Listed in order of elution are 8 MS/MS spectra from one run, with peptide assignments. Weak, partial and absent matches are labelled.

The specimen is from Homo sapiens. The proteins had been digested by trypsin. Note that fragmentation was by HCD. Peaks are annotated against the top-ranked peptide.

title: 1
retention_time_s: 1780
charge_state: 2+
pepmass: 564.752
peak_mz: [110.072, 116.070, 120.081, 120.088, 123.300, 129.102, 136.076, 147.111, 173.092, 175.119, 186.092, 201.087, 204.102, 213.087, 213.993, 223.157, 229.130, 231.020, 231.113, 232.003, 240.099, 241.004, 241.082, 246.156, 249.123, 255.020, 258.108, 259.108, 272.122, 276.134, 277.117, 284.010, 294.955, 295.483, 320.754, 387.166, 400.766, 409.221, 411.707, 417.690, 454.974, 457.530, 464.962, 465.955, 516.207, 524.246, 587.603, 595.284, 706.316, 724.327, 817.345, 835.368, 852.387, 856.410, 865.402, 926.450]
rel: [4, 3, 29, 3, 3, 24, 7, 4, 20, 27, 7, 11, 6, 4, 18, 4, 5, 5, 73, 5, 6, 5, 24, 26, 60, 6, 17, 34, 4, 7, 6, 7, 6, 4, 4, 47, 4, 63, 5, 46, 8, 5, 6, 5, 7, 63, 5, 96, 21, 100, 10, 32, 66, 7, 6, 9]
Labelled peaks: 724.33 = y6, 595.28 = y5, 852.39 = y7, 409.22 = y3, 524.25 = y4, 249.12 = a2, 387.17 = b3-H2O, 417.69 = y7-H2O++, 259.11 = b2-H2O, 120.08 = Imm-F, 175.12 = y1, 246.16 = y2, 706.32 = y6-H2O, 173.09 = internal EA-CO, 258.11 = internal QE, 201.09 = internal EA, 516.21 = b4-H2O, 136.08 = Imm-Y, 276.13 = internal FQ, 277.12 = b2, 240.10 = internal QE-H2O, 229.13 = y2-NH3
Putative IDs:
  EFQEAN[Deamidated]YAR (secure, 99%)
Modified residues: deamidation on N6 | Calculated mass: 1127.4884 Da

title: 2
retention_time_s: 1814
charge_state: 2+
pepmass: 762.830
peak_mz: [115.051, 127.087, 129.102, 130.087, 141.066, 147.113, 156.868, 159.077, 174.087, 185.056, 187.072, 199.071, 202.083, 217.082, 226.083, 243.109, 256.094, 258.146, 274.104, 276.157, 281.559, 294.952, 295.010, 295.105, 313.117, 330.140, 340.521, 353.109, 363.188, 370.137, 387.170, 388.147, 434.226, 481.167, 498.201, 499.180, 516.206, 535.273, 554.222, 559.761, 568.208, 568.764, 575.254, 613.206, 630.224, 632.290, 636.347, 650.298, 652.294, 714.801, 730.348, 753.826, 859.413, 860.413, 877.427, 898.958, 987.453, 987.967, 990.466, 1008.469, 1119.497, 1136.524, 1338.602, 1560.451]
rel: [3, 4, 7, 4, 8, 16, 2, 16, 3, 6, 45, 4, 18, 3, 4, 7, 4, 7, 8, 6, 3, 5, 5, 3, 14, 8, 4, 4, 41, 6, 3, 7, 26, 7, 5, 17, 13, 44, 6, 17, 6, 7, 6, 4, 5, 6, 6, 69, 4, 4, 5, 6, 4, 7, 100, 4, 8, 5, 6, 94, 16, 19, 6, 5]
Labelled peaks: 877.43 = y8, 1008.47 = y9, 650.30 = y6, 187.07 = b2, 535.27 = y5, 363.19 = y3, 434.23 = y4, 1136.52 = y10, 202.08 = internal SN, 499.18 = b5-NH3, 559.76 = y10-H2O++, 1119.50 = y10-NH3, 159.08 = a2, 147.11 = y1, 516.21 = b5, 274.10 = b3, 330.14 = internal SNQ, 129.10 = y1-H2O, 243.11 = internal NQ, 860.41 = y8-H2O isotope, 568.76 = y10++, 258.15 = y2-H2O, 388.15 = b4, 632.29 = y6-H2O, 990.47 = y9-H2O, 370.14 = b4-H2O, 276.16 = y2, 753.83 = precursor-NH3++, 630.22 = b6-NH3, 859.41 = y8-H2O, 199.07 = internal ES-H2O, 256.09 = b3-H2O, 130.09 = y1-NH3, 217.08 = internal ES, 174.09 = internal SN-CO
Putative IDs:
  GESNQMNLDTASEK selected as M+1 (probable, 90%)
Modified residues: none | Calculated mass: 1522.6570 Da

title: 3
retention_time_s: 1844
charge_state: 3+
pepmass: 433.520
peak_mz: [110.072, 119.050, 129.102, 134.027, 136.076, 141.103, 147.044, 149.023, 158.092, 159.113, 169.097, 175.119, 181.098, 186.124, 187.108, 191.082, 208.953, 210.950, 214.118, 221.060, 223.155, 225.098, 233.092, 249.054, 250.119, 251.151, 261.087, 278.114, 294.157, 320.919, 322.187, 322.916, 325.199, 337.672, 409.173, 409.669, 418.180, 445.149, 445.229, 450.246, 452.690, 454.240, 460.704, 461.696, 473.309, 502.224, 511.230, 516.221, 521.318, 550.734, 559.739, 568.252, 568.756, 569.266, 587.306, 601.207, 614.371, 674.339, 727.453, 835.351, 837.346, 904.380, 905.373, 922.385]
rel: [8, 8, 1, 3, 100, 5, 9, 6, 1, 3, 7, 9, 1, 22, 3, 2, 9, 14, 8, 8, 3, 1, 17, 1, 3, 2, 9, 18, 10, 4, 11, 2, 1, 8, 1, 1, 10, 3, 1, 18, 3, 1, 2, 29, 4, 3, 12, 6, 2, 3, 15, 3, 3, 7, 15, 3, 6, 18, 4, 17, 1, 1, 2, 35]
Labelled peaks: 136.08 = Imm-Y, 922.39 = y7, 461.70 = y7++, 186.12 = internal NV-CO, 278.11 = b2, 835.35 = y6, 559.74 = y9-NH3++, 511.23 = y8++, 322.19 = y2, 418.18 = y6++, 261.09 = b2-NH3, 175.12 = y1, 110.07 = Imm-H, 214.12 = internal NV, 169.10 = internal VS-H2O, 452.69 = y7-H2O++, 568.76 = y9++ isotope, 250.12 = a2, 159.11 = internal VS-CO, 568.25 = y9++, 502.22 = y8-H2O++, 187.11 = internal VS, 409.17 = y6-H2O++, 904.38 = y7-H2O, 158.09 = y1-NH3, 225.10 = internal SH, 409.67 = y6-NH3++
Putative IDs:
  YNVSC[Carbamidomethyl]SHQ[Deamidated]FR (probable, 90%)
Modified residues: carbamidomethylation on C5 and deamidation on Q8 | Calculated mass: 1297.5510 Da

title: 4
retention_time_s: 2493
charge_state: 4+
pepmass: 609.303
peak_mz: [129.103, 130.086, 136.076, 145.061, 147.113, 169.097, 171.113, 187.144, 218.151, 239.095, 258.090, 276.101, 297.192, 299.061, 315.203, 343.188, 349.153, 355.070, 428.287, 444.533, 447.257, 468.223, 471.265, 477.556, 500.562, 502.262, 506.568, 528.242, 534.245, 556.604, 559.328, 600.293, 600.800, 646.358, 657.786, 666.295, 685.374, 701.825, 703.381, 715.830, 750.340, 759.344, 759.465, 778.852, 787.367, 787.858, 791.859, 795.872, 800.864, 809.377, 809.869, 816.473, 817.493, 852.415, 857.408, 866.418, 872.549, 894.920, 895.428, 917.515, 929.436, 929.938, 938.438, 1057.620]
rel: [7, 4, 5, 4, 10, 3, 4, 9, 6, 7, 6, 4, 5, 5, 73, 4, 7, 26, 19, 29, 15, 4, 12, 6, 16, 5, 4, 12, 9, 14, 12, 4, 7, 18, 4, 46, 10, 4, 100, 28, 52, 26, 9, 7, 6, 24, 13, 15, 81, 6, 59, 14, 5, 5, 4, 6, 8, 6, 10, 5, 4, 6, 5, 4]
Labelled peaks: 703.38 = y7, 800.86 = b14-H2O++, 315.20 = y3, 809.87 = b14++, 750.34 = b13-H2O++, 666.30 = b11++, 444.53 = b11+++, 715.83 = b12++, 759.34 = b13++, 428.29 = y4, 646.36 = y6, 816.47 = y8, 559.33 = y5, 471.27 = b4, 895.43 = b16++ isotope, 147.11 = y1, 685.37 = y7-H2O, 129.10 = y1-H2O, 929.94 = b17-H2O++ isotope, 258.09 = internal GSM-H2O, 894.92 = b16++, 218.15 = y2, 477.56 = b12+++, 866.42 = b15++, 917.52 = y9, 938.44 = b17++, 297.19 = y3-H2O, 929.44 = b17-H2O++, 506.57 = b13+++, 276.10 = internal GSM, 343.19 = y7-H2O++, 657.79 = b11-NH3++, 130.09 = y1-NH3, 145.06 = internal GS, 171.11 = internal LG, 857.41 = b15-H2O++, 169.10 = internal PA
Putative IDs:
  RKADSEEERDDVSTLGSMLPAK (secure, 99%)
Modified residues: none | Calculated mass: 2433.1806 Da

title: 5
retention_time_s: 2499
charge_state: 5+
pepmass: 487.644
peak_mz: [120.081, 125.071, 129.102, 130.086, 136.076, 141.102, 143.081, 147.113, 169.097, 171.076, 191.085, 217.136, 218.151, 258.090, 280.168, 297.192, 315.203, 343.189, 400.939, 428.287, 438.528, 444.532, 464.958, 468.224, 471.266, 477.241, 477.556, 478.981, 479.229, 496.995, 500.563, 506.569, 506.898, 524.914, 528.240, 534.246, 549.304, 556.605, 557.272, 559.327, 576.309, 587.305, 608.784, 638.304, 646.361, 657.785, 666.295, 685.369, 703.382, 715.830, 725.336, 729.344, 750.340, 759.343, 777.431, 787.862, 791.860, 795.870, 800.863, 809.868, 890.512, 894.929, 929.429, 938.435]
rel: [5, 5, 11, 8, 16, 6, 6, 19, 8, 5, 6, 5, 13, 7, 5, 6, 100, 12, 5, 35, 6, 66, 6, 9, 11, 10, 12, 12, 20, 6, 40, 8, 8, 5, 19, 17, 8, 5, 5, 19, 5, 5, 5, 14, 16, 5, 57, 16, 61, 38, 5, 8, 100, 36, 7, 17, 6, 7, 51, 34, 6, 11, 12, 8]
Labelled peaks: 315.20 = y3, 750.34 = b13-H2O++, 444.53 = b11+++, 703.38 = y7, 666.30 = b11++, 800.86 = b14-H2O++, 715.83 = b12++, 759.34 = b13++, 428.29 = y4, 809.87 = b14++, 559.33 = y5, 147.11 = y1, 685.37 = y7-H2O, 646.36 = y6, 218.15 = y2, 929.43 = b17-H2O++, 477.56 = b12+++, 343.19 = y7-H2O++, 894.93 = b16++, 471.27 = b4, 129.10 = y1-H2O, 506.90 = b13+++ isotope, 169.10 = internal PA, 506.57 = b13+++, 938.44 = b17++, 130.09 = y1-NH3, 141.10 = internal PA-CO, 297.19 = y3-H2O, 657.79 = b11-NH3++, 608.78 = b10++, 280.17 = y5++
Putative IDs:
  RKADSEEERDDVSTLGSMLPAK (secure, 99%)
Modified residues: none | Calculated mass: 2433.1806 Da

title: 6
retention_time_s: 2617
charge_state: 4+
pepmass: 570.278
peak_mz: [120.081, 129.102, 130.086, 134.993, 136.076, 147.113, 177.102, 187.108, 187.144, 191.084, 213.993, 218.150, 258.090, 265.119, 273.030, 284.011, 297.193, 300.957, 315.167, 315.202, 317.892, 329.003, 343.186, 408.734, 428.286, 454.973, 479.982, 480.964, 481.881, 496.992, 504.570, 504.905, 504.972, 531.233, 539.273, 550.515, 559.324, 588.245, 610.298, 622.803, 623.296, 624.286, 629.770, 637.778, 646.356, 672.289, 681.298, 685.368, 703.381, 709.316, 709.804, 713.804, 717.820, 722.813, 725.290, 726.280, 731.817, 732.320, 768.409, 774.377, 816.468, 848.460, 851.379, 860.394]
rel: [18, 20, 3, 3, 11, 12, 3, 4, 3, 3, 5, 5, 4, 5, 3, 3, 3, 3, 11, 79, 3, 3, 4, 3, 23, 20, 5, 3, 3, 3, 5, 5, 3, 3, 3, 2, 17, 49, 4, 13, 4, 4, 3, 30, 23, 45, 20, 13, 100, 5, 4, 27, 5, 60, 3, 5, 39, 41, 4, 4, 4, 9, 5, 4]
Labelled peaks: 703.38 = y7, 315.20 = y3, 722.81 = b13-H2O++, 588.25 = b10++, 672.29 = b12-H2O++, 732.32 = b13++ isotope, 731.82 = b13++, 637.78 = b11++, 646.36 = y6, 428.29 = y4, 681.30 = b12++, 129.10 = y1-H2O, 559.32 = y5, 685.37 = y7-H2O, 147.11 = y1, 315.17 = b3, 851.38 = b16-H2O++, 218.15 = y2, 343.19 = y7-H2O++, 187.11 = internal VS, 860.39 = b16++, 816.47 = y8, 130.09 = y1-NH3, 408.73 = y8++, 297.19 = y3-H2O, 531.23 = b5
Putative IDs:
  KADSEEERDDVSTLGSMLPAK (secure, 99%)
Modified residues: none | Calculated mass: 2277.0795 Da

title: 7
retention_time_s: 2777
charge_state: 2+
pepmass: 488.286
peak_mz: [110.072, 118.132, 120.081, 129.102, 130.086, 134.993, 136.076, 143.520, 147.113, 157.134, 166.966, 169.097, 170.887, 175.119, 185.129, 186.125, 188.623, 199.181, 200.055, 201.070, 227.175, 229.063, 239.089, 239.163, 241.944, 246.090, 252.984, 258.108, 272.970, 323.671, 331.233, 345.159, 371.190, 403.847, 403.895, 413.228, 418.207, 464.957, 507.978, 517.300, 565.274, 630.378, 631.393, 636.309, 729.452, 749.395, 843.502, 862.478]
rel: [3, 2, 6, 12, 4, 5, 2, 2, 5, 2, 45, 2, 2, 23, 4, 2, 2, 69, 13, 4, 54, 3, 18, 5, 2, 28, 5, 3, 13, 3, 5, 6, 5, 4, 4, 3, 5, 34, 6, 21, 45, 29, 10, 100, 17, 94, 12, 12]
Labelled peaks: 636.31 = y5, 749.40 = y6, 199.18 = a2, 227.18 = b2, 565.27 = y4, 175.12 = y1, 862.48 = y7, 120.08 = Imm-F, 418.21 = y3, 185.13 = internal IA, 157.13 = internal IA-CO
Putative IDs:
  LLIAFQN[Deamidated]R (favoured, 65%)
  LLIAFQ[Deamidated]NR (outside chance, 30%)
Localization is not certain.

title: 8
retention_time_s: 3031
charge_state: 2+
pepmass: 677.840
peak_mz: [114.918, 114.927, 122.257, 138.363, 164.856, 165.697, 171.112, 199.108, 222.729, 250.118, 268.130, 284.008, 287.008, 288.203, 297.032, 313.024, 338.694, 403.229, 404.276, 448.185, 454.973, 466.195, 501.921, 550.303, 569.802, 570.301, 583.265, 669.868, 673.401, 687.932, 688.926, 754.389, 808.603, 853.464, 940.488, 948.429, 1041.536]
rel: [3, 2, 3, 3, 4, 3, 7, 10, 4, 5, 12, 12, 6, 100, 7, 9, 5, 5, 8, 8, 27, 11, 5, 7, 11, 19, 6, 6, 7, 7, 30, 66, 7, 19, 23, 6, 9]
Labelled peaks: 288.20 = y2, 754.39 = y6, 940.49 = y8, 853.46 = y7, 569.80 = y10++, 199.11 = internal PT, 1041.54 = y9, 171.11 = internal PT-CO, 550.30 = y4, 583.27 = b6-H2O, 403.23 = y3
Putative IDs:
  ESPTSVGFFN[Deamidated]LR (probable, 90%)
Modified residues: deamidation on N10 | Calculated mass: 1353.6565 Da